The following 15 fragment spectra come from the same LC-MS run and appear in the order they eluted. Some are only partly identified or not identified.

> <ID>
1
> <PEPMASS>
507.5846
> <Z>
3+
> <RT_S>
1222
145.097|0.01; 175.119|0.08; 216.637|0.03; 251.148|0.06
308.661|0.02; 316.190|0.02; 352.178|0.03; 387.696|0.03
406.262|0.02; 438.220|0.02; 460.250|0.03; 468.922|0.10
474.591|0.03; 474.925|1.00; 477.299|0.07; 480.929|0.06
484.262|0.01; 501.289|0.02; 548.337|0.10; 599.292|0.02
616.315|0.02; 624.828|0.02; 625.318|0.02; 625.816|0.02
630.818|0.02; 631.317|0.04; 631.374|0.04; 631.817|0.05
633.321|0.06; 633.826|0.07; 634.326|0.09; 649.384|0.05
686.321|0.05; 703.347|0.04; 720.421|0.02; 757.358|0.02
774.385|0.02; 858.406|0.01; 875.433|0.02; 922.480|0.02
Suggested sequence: (+304.21)-TAATASDS(+79.97)TRR, leaning, 80%; else (+304.21)-TAATASDST(+79.97)RR, doubtful, 15%
Source protein: NEDD8-conjugating enzyme UBE2F (UBE2F, Q969M7)
Fragment assignments, assuming the first: y1 +R = 175.119, y3^2 +TR = 216.637, b1 +(+304.21)-T = 406.262, b2 +A = 477.299, b3 +A = 548.337, b4 +T = 649.384, b5 +A = 720.421, b7 +SD = 922.480, y4-H3PO4 = 501.289, y4-H3PO4^2 = 251.148, y5-H3PO4 = 616.315, y5-H3PO4^2 = 308.661, y6-H3PO4 = 703.347, y6-H3PO4^2 = 352.178, y7-H3PO4 = 774.385, y7-H3PO4^2 = 387.696, y8-H3PO4 = 875.433, y8-H3PO4^2 = 438.220, b4-H2O = 631.374, b10-H3PO4^2 = 624.828, p-H3PO4^3 = 474.925

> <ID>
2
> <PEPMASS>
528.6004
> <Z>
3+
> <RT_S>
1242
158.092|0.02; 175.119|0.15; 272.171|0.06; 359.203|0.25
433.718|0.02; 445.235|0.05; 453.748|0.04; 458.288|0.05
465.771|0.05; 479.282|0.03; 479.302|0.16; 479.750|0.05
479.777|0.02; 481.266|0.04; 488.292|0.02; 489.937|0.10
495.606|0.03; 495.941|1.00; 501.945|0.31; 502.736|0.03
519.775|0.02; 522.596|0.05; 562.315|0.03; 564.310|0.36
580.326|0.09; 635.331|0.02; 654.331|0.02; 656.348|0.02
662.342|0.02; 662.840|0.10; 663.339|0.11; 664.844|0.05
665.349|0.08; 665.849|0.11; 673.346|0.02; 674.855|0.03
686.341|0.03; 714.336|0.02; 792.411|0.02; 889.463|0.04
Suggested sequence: (+304.21)-SSTPPRQS(+79.97)PSR, confident, 99%
Calculated mass: 1582.7789 Da; Source protein: Serine/arginine repetitive matrix protein 2 (SRRM2, Q9UQ35); Order taken from the database: S1-S2, P4-R6, Q7-S8, P9-S10
Fragment assignments: y1 +R = 175.119, y3 +PS = 359.203, y8^2 = 502.736, b2 +(+304.21)-SS = 479.282, b3 +T = 580.326, b6^2 +PPR = 465.771, y1-NH3 = 158.092, y8-H3PO4^2 = 453.748, b3-H2O = 562.315, b8-H3PO4^2 = 564.310, b10-H3PO4^2 = 656.348, p-H3PO4^3 = 495.941, p-H2O^3 = 522.596

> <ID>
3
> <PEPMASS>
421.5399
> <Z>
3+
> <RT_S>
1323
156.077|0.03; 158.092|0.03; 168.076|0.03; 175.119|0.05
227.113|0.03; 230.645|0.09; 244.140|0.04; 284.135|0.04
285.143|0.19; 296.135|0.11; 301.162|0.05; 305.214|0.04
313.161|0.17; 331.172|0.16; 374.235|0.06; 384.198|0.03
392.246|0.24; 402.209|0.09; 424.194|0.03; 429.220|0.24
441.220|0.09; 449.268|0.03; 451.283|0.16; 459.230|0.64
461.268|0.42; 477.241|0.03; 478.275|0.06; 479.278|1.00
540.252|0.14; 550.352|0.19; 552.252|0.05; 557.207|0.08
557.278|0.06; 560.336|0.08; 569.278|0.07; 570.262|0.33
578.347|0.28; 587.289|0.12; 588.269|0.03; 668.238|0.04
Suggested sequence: (+304.21)-SSVQGASS(+79.97)R, fairly confident, 85%; else (+304.21)-SSVQGAS(+79.97)SR, doubtful, 15%
Calculated mass: 1261.5988 Da; Source protein: BAG family molecular chaperone regulator 3 (BAG3, O95817); Order taken from the database: G5-S8
Fragment assignments, assuming the first: y1 +R = 175.119, y5 = 557.207, b1 +(+304.21)-S = 392.246, b2 +S = 479.278, b3 +V = 578.347, y1-NH3 = 158.092, y2-H3PO4 = 244.140, y3-H3PO4 = 331.172, y4-H3PO4 = 402.209, y5-H3PO4 = 459.230, y6-H3PO4 = 587.289, y6-NH3 = 668.238, b2-H2O = 461.268, b3-H2O = 560.336, a2 = 451.283, a3 = 550.352, cleaved tag = 305.214

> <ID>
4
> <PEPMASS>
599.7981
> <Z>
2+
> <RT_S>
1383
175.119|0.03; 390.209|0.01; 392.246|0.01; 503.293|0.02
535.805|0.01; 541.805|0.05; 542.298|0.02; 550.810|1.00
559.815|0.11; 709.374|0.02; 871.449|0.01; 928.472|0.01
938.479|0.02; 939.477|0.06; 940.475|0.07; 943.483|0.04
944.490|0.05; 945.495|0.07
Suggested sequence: (+304.21)-SHS(+79.97)LSGAR, fairly confident, 95%; else (+304.21)-S(+79.97)HSLSGAR, doubtful, 5%
Calculated mass: 1197.5828 Da; Source protein: Transmembrane protein 184B (TMEM184B, Q9Y519); Order taken from the database: H2-S3, S5-A7
Fragment assignments, assuming the first: y1 +R = 175.119, y4 +SGA = 390.209, y5 +L = 503.293, b1 +(+304.21)-S = 392.246, y7-H3PO4 = 709.374, p-H3PO4^2 = 550.810

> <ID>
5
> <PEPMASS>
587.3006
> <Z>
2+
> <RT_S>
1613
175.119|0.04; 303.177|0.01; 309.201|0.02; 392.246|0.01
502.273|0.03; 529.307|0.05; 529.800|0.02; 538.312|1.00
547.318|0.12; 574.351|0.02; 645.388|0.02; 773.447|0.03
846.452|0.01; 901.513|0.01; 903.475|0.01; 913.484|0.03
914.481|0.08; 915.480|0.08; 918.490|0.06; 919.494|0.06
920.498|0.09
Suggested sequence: (+304.21)-SIS(+79.97)AQQR, fairly confident, 95%
Calculated mass: 1172.5875 Da; Source protein: Rho guanine nucleotide exchange factor 40 (ARHGEF40, Q8TER5); Order taken from the database: I2-S3, A4-Q5
Fragment assignments: y1 +R = 175.119, y2 +Q = 303.177, y4 +AQ = 502.273, b1 +(+304.21)-S = 392.246, b3-H3PO4 = 574.351, b4-H3PO4 = 645.388, b5-H3PO4 = 773.447, b6-H3PO4 = 901.513, p-H3PO4^2 = 538.312

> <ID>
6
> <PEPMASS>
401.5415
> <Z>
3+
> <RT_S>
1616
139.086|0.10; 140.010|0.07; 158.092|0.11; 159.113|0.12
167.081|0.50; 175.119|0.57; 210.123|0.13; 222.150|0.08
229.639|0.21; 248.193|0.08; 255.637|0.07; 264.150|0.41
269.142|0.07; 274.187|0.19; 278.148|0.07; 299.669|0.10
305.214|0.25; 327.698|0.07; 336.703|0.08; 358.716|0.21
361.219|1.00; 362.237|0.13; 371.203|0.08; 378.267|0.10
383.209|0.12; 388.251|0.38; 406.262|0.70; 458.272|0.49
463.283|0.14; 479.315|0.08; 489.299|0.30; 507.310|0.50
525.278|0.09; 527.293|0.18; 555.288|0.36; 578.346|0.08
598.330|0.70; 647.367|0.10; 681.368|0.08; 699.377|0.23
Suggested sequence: (+304.21)-TTAS(+79.97)PSVR, confident, 99%
Calculated mass: 1201.6029 Da; Source protein: Rab GTPase-activating protein 1 (RABGAP1, Q9Y3P9); Order taken from the database: none
Fragment assignments: y1 +R = 175.119, y2 +V = 274.187, y3 +S = 361.219, y4 +P = 458.272, y4^2 = 229.639, b1 +(+304.21)-T = 406.262, b2 +T = 507.310, b3 +A = 578.346, y1-NH3 = 158.092, y5-H3PO4 = 527.293, y5-H3PO4^2 = 264.150, y6-H3PO4 = 598.330, y6-H3PO4^2 = 299.669, y7-H3PO4 = 699.377, b2-H2O = 489.299, b4-H3PO4 = 647.367, a1 = 378.267, a2 = 479.315, cleaved tag = 305.214

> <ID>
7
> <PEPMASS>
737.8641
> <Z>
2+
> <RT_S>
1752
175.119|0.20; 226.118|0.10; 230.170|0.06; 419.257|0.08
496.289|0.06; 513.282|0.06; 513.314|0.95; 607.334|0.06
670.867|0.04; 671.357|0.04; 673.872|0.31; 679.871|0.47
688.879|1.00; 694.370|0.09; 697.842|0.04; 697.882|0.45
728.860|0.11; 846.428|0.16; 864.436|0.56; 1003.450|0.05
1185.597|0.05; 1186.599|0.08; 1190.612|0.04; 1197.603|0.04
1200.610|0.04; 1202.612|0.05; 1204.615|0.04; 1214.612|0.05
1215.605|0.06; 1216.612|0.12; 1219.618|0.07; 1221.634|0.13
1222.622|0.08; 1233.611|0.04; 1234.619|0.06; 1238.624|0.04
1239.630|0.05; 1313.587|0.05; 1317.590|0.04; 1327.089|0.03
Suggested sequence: (+304.21)-NTSSST(+79.97)PQLR, leaning, 75%; else (+304.21)-NTSSS(+79.97)TPQLR, doubtful, 20%
Source protein: Transient receptor potential cation channel subfamily M member 7 (TRPM7, Q96QT4)
Fragment assignments, assuming the first: y1 +R = 175.119, y4 +PQL = 513.314, b1 +(+304.21)-N = 419.257, b3 +TS = 607.334, b4 +S = 694.370, y4-NH3 = 496.289, b6-H3PO4 = 864.436, p-H3PO4^2 = 688.879, p-H2O^2 = 728.860, internal PQ = 226.118

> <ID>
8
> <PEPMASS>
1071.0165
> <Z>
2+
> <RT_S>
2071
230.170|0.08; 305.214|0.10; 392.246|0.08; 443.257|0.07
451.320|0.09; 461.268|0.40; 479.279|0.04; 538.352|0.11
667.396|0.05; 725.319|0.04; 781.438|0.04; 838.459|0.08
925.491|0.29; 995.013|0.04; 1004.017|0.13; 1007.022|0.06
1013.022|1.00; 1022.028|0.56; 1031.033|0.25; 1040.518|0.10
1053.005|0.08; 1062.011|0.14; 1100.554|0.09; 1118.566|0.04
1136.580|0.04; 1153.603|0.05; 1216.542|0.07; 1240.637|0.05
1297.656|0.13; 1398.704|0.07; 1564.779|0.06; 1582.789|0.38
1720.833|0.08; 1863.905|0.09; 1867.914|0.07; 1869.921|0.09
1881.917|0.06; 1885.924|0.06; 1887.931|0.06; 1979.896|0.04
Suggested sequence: (+304.21)-SS(+79.97)PSTGSLDSGNESK(+304.21), leaning, 70%; else (+304.21)-SSPS(+79.97)TGSLDSGNESK(+304.21), doubtful, 25%
Source protein: Arf-GAP with coiled-coil, ANK repeat and PH domain-containing protein 2 (ACAP2, Q15057)
Fragment assignments, assuming the first: y1 +K(+304.21) = 451.320, y2 +S = 538.352, y3 +E = 667.396, y4 +N = 781.438, y5 +G = 838.459, y6 +S = 925.491, y7 +D = 1040.518, y8 +L = 1153.603, y9 +S = 1240.637, y10 +G = 1297.656, y11 +T = 1398.704, y13 +PS = 1582.789, b1 +(+304.21)-S = 392.246, b9 = 1216.542, y8-NH3 = 1136.580, y13-H2O = 1564.779, b2-H3PO4 = 461.268, b4-H2O = 725.319, b9-H3PO4 = 1118.566, p-H3PO4^2 = 1022.028, p-H2O^2 = 1062.011, cleaved tag = 305.214

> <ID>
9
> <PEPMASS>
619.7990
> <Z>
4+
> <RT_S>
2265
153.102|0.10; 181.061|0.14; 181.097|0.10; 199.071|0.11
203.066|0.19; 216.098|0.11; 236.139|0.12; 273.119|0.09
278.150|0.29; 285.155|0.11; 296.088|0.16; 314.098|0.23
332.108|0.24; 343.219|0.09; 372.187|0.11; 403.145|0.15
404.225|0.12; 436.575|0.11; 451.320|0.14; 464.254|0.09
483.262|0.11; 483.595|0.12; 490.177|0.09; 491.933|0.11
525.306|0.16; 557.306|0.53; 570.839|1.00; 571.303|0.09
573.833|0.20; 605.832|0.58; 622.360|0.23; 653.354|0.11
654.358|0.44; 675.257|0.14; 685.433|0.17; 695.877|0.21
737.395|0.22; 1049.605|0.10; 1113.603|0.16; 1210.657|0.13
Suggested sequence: (+42.01)-SSDASQGVITT(+79.97)PPPPSM(+15.99)PHK(+304.21), fairly confident, 95%
Calculated mass: 2475.1677 Da; Source protein: Gamma-adducin (ADD3, Q9UEY8); Order taken from the database: S1-D3, Q6-G7, V8-T11, P14-M17, P18-H19
Fragment assignments: y1 +K(+304.21) = 451.320, y3 +PH = 685.433, y3^2 = 343.219, y7 = 1113.603, y7^2 = 557.306, y8 +P = 1210.657, y8^2 = 605.832, y8^3 = 404.225, y9^2 +P = 654.358, y9^3 = 436.575, b3 +(+42.01)-SSD = 332.108, b4 +A = 403.145, b5 +S = 490.177, b7 +QG = 675.257, y7-CH4SO = 1049.605, y7-CH4SO^2 = 525.306, y8-CH4SO^2 = 573.833, y9-CH4SO^2 = 622.360, y10-H3PO4^2 = 695.877, b2-H2O = 199.071, b3-H2O = 314.098, internal SD = 203.066, internal SQ = 216.098, internal SQG = 273.119, internal QGV = 285.155, internal SQGV = 372.187

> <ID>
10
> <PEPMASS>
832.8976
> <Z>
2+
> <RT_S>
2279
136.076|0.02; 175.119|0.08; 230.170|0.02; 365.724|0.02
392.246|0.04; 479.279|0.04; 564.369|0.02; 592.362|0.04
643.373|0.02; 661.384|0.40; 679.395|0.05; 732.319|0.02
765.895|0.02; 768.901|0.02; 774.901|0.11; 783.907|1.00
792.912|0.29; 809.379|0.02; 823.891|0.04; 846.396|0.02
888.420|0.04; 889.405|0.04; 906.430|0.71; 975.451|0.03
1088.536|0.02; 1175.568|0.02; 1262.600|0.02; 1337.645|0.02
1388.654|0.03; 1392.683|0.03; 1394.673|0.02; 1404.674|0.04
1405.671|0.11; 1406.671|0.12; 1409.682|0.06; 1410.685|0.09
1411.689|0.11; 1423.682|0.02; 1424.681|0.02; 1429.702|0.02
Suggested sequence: (+304.21)-SSLS(+79.97)PPSSAYER, confident, 99%
Calculated mass: 1663.7779 Da; Source protein: Histone-lysine N-methyltransferase SETD2 (SETD2, Q9BYW2); Order taken from the database: P6-E11
Fragment assignments: y1 +R = 175.119, y7 = 809.379, y8 +P = 906.430, b1 +(+304.21)-S = 392.246, b2 +S = 479.279, b3 +L = 592.362, y8-H2O = 888.420, y8-NH3 = 889.405, y9-H3PO4 = 975.451, y10-H3PO4 = 1088.536, y11-H3PO4 = 1175.568, b4-H3PO4 = 661.384, b11-H3PO4 = 1392.683, a3 = 564.369, p-H3PO4^2 = 783.907, p-H2O^2 = 823.891, imm(Y) = 136.076

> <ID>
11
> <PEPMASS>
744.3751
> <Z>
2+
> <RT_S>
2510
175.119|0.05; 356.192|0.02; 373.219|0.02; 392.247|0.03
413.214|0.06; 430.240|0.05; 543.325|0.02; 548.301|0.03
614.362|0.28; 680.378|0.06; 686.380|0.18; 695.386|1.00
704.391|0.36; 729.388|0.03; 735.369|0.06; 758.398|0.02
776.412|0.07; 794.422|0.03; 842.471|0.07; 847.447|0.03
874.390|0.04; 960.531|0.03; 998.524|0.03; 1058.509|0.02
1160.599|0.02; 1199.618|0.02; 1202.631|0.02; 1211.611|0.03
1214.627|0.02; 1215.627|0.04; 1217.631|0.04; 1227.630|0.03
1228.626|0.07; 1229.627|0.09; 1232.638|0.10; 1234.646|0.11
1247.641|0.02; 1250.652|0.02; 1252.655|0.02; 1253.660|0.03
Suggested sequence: (+304.21)-SSS(+79.97)LDALGPTR, tentative, 55%; else (+304.21)-SS(+79.97)SLDALGPTR, tentative, 40%
Source protein: Uncharacterized protein C1orf198 (C1orf198, Q9H425)
Fragment assignments, assuming the first: y1 +R = 175.119, y3 +PT = 373.219, y4 +G = 430.240, y5 +L = 543.325, y6 +A = 614.362, y7 +D = 729.388, y8 +L = 842.471, b1 +(+304.21)-S = 392.247, b5 = 874.390, b7 +AL = 1058.509, y3-NH3 = 356.192, y4-NH3 = 413.214, y10-H3PO4 = 998.524, b3-H3PO4 = 548.301, b5-H3PO4 = 776.412, b6-H3PO4 = 847.447, b7-H3PO4 = 960.531, p-H3PO4^2 = 695.386, p-H2O^2 = 735.369

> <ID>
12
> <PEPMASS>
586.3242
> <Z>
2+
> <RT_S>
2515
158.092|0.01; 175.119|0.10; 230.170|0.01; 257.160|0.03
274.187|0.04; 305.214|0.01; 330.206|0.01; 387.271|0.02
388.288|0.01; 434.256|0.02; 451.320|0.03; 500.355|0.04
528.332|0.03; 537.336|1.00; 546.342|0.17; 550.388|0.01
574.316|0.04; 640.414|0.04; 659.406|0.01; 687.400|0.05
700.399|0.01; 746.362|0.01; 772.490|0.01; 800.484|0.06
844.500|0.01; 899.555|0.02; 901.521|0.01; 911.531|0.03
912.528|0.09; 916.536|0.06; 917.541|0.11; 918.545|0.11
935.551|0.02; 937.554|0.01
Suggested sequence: (+304.21)-EGT(+79.97)LIVR, confident, 99%
Calculated mass: 1170.6334 Da; Order taken from the database: G2-T3
Fragment assignments: y1 +R = 175.119, y2 +V = 274.187, y3 +I = 387.271, y4 +L = 500.355, b1 +(+304.21)-E = 434.256, y1-NH3 = 158.092, y2-NH3 = 257.160, y6-H3PO4 = 640.414, b3-H3PO4 = 574.316, b4-H3PO4 = 687.400, b5-H3PO4 = 800.484, b6-H3PO4 = 899.555, p-H3PO4^2 = 537.336, cleaved tag = 305.214

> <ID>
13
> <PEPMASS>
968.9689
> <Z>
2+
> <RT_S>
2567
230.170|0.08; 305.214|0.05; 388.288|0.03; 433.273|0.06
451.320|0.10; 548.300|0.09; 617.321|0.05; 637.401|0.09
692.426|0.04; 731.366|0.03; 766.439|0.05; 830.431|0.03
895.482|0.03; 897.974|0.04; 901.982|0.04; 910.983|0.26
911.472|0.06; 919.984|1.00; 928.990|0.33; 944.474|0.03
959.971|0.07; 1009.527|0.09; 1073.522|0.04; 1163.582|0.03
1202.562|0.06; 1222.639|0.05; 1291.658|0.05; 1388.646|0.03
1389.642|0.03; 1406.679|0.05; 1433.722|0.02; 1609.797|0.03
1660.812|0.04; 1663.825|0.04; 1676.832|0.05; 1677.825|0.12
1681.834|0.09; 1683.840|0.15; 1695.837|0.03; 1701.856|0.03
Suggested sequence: (+304.21)-QDS(+79.97)NVNEEWK(+304.21), confident, 99%
Calculated mass: 1935.9225 Da; Source protein: Phosphoinositide 3-kinase regulatory subunit 4 (PIK3R4, Q99570); Order taken from the database: N4-V5
Fragment assignments: y1 +K(+304.21) = 451.320, y2 +W = 637.401, y3 +E = 766.439, y4 +E = 895.482, y5 +N = 1009.527, y7 +NV = 1222.639, y8 +S(+79.97) = 1389.642, b1 +(+304.21)-Q = 433.273, b2 +D = 548.300, y8-H3PO4 = 1291.658, y9-H3PO4 = 1406.679, b3-H3PO4 = 617.321, b4-H3PO4 = 731.366, b5-H3PO4 = 830.431, b6-H3PO4 = 944.474, b7-H3PO4 = 1073.522, b8-H3PO4 = 1202.562, b9-H3PO4 = 1388.646, p-H3PO4^2 = 919.984, p-H2O^2 = 959.971, cleaved tag = 305.214

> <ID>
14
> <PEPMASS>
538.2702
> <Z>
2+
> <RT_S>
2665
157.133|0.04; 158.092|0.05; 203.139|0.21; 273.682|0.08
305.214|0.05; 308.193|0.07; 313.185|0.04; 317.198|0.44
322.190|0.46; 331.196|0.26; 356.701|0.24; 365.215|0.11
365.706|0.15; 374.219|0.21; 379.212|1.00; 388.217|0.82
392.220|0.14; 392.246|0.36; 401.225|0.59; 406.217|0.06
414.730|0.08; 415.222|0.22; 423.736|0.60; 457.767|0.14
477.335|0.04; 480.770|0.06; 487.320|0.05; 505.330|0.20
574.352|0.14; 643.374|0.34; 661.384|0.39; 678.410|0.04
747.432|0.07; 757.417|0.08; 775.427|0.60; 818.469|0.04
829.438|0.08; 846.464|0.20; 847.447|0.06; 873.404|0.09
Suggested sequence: (+304.21)-SIS(+79.97)SNAL, tentative, 60%; else (+304.21)-SISS(+79.97)NAL, tentative, 40%
Source protein: Phosphatidylinositol-3,5-bisphosphate 3-phosphatase MTMR14 (MTMR14, Q8NCE2)
Fragment assignments, assuming the first: y2 +AL = 203.139, b1 +(+304.21)-S = 392.246, b2 +I = 505.330, b5 +S(+79.97)SN = 873.404, b2-H2O = 487.320, b3-H3PO4 = 574.352, b4-H3PO4 = 661.384, b5-H3PO4 = 775.427, b6-H3PO4 = 846.464, a2 = 477.335, cleaved tag = 305.214

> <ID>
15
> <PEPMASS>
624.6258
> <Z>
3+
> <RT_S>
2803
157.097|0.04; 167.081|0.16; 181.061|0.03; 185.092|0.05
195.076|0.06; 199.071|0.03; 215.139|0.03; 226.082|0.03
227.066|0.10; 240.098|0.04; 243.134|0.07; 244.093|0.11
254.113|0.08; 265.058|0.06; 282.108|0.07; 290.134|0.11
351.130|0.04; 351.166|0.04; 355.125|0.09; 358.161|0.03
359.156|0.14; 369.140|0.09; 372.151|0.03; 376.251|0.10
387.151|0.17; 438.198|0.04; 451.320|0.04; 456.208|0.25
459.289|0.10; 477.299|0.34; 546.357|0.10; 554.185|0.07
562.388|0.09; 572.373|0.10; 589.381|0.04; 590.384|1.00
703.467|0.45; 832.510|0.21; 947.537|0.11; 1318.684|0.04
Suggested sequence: (+304.21)-ATLLEDQQDPS(+79.97)PSS, confident, 98%
Calculated mass: 1870.8522 Da; Source protein: Echinoderm microtubule-associated protein-like 4 (EML4, Q9HC35); Order taken from the database: Q7-D9, P10-S11, P12-S14
Fragment assignments: y3 +PSS = 290.134, y5 +PS(+79.97) = 554.185, b1 +(+304.21)-A = 376.251, b2 +T = 477.299, b3 +L = 590.384, b4 +L = 703.467, b5 +E = 832.510, b6 +D = 947.537, b9 +QQD = 1318.684, y4-H3PO4 = 359.156, y5-H3PO4 = 456.208, b2-H2O = 459.289, b3-H2O = 572.373, a3 = 562.388, internal PS-CO = 157.097, internal PS-H2O = 167.081, internal PS = 185.092, internal TL = 215.139, internal LE = 243.134, internal DQ = 244.093, internal PS(+79.97) = 265.058, internal LED = 358.161, internal DQQ = 372.151

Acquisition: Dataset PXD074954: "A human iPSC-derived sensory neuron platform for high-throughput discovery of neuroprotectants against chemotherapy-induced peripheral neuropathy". The biological source of the sample is Homo sapiens. Sample conditions: run type: fraction series; extract: Fe-NTA phosphopeptide enrichment; fraction: 21. For digestion, trypsin was used. The fragmentation method was HCD, and the measurements were made on Orbitrap Ascend.